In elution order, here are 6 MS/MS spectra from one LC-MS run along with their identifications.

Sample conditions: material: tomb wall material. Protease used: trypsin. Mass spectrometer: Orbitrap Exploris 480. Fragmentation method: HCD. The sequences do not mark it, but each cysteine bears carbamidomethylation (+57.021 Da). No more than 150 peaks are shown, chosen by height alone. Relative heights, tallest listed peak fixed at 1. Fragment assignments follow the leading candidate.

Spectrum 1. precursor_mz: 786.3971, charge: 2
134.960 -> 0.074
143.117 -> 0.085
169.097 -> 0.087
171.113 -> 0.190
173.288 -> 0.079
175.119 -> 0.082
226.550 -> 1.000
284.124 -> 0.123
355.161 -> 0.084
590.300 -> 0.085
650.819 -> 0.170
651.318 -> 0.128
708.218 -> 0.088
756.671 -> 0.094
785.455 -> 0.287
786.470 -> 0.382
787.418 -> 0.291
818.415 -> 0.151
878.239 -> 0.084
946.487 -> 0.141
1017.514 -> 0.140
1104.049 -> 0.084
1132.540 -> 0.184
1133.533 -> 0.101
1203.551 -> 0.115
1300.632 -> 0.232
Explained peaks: 175.12 -> y1 +R | 818.42 -> y7 | 1017.51 -> y9 +AQ | 1132.54 -> y10 +D | 1300.63 -> y12 +PA | 650.82 -> y12^2 | 171.11 -> b2 +VA | 143.12 -> a2 | 169.10 -> internal-PA | 284.12 -> internal-PAD | 355.16 -> internal-PADA | 651.32 -> y12^2 13C
Candidate: VATPADAQEVCAALR
Confidence in the match: confident, 99%
Matched intensity: 36%
Measured neutral mass: 1570.780 Da

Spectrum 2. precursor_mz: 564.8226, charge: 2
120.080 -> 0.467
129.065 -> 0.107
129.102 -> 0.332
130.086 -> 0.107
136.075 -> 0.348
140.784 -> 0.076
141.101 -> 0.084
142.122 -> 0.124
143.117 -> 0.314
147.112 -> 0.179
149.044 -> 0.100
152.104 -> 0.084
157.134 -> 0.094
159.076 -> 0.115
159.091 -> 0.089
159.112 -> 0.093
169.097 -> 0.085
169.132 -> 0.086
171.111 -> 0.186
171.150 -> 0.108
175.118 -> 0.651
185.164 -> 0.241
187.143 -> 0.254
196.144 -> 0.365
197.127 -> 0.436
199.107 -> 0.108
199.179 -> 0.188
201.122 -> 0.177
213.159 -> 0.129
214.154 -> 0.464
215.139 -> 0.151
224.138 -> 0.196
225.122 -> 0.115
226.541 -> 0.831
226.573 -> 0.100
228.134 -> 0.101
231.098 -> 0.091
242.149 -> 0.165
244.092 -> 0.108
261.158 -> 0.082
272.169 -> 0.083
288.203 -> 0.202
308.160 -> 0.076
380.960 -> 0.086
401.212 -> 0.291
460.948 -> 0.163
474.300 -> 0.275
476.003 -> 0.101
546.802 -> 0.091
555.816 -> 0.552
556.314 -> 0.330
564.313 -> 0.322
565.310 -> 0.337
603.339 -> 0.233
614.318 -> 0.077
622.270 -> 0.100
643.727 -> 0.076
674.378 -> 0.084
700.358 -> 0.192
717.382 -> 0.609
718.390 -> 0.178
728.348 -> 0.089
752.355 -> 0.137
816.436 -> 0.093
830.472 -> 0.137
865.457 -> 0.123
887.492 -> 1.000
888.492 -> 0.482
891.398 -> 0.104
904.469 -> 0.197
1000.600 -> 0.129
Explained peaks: 175.12 -> y1 +R | 288.20 -> y2 +L | 474.30 -> y4 +SV | 603.34 -> y5 +E | 717.38 -> y6 +N | 830.47 -> y7 +L | 887.49 -> y8 +G | 242.15 -> b2 +QL | 700.36 -> y6-NH3 | 224.14 -> b2-H2O | 225.12 -> b2-NH3 | 214.15 -> a2 | 555.82 -> precursor-H2O^2 | 556.31 -> precursor-H2O^2 13C | 718.39 -> y6 13C | 888.49 -> y8 13C
Candidate: QLGLNESVLR
Confidence in the match: confident, 99%
Matched intensity: 38%
Measured neutral mass: 1127.631 Da

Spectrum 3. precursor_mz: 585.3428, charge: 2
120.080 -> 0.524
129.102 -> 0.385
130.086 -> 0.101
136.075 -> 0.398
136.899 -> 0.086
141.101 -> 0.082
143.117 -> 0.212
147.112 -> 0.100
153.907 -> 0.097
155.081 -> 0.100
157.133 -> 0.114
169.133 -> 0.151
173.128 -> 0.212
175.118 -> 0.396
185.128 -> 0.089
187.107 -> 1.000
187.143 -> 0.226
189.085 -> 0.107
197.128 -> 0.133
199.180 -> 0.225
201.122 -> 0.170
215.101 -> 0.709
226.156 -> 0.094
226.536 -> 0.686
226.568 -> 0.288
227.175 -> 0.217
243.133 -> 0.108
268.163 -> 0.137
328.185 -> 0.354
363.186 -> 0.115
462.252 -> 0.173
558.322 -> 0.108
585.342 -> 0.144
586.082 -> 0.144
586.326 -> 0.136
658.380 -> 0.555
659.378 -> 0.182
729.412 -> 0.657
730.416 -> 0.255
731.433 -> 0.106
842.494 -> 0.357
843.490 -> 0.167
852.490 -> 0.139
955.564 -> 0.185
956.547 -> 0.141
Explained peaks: 147.11 -> y1 +K | 363.19 -> y3 +SE | 462.25 -> y4 +V | 658.38 -> y6 +PV | 729.41 -> y7 +A | 842.49 -> y8 +I | 215.10 -> b2 +DV | 328.19 -> b3 +L | 129.10 -> y1-H2O | 130.09 -> y1-NH3 | 187.11 -> a2 | 585.34 -> precursor^2 | 157.13 -> internal-IA-CO | 169.13 -> internal-PV-CO | 185.13 -> internal-IA | 197.13 -> internal-PV | 199.18 -> internal-LI-CO | 227.18 -> internal-LI | 268.16 -> internal-APV | 659.38 -> y6 13C | 730.42 -> y7 13C | 843.49 -> y8 13C
Candidate: DVLIAPVVSEK
Confidence in the match: confident, 99%
Matched intensity: 57%
Measured neutral mass: 1168.671 Da

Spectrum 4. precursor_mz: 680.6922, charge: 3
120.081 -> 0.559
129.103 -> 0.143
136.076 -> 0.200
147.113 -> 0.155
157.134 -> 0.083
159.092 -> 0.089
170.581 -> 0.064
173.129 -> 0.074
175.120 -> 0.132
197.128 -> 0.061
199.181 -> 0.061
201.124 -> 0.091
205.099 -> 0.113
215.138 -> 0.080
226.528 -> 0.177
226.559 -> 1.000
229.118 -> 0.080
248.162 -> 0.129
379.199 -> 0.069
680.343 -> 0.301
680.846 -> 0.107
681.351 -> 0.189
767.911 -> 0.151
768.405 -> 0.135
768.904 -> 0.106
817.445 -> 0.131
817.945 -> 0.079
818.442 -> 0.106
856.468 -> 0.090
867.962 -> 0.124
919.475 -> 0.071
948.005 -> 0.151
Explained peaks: 147.11 -> y1 +K | 248.16 -> y2 +T | 379.20 -> y3 +M | 767.91 -> y14^2 | 817.45 -> y15^2 +V | 867.96 -> y16^2 +T | 205.10 -> b2 +FG | 129.10 -> y1-H2O | 120.08 -> Imm-F | 817.95 -> y15^2 13C | 818.44 -> y15^2 13C2
Candidate: FGTTVNGIRPGFIETAMTK
Confidence in the match: fairly confident, 90%
Matched intensity: 34%
Measured neutral mass: 2039.055 Da

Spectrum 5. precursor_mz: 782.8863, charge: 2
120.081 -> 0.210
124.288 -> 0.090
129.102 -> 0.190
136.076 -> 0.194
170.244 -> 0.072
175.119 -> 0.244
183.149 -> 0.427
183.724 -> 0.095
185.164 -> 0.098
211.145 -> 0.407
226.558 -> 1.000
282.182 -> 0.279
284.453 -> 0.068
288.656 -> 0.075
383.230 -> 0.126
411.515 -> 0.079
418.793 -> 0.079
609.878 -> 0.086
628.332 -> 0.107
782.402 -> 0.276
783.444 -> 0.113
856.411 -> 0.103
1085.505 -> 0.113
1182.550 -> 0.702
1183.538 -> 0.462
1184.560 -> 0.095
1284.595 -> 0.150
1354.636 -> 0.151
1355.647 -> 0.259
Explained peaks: 175.12 -> y1 +R | 1085.51 -> y9 | 1182.55 -> y10 +P | 1354.64 -> y12 +AT | 211.15 -> b2 +PL | 282.18 -> b3 +A | 383.23 -> b4 +T | 183.15 -> a2 | 136.08 -> Imm-Y
Candidate: PLATPETYSAMLDR
Confidence in the match: fairly confident, 90%
Matched intensity: 42%
Measured neutral mass: 1563.758 Da

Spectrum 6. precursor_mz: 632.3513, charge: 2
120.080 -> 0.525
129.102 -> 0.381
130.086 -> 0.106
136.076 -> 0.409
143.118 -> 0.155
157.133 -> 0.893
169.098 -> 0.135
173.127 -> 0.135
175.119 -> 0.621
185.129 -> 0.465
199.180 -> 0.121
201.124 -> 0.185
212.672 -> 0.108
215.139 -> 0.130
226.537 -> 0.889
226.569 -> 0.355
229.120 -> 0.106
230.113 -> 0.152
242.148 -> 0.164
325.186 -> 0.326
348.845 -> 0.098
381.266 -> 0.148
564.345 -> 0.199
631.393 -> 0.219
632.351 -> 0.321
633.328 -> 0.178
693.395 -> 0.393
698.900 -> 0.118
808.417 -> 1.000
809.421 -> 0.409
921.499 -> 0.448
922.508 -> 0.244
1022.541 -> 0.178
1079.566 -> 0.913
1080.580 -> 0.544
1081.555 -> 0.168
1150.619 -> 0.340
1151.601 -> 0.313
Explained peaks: 175.12 -> y1 +R | 564.35 -> y4 +LIY | 693.40 -> y5 +E | 808.42 -> y6 +D | 921.50 -> y7 +I | 1022.54 -> y8 +T | 1079.57 -> y9 +G | 1150.62 -> y10 +A | 185.13 -> b2 +LA | 242.15 -> b3 +G | 325.19 -> b4-H2O | 157.13 -> a2 | 632.35 -> precursor^2 | 215.14 -> internal-TI | 230.11 -> internal-AGT | 136.08 -> Imm-Y | 809.42 -> y6 13C | 922.51 -> y7 13C
Candidate: LAGTIDELIYR
Confidence in the match: confident, 99%
Matched intensity: 60%
Measured neutral mass: 1262.688 Da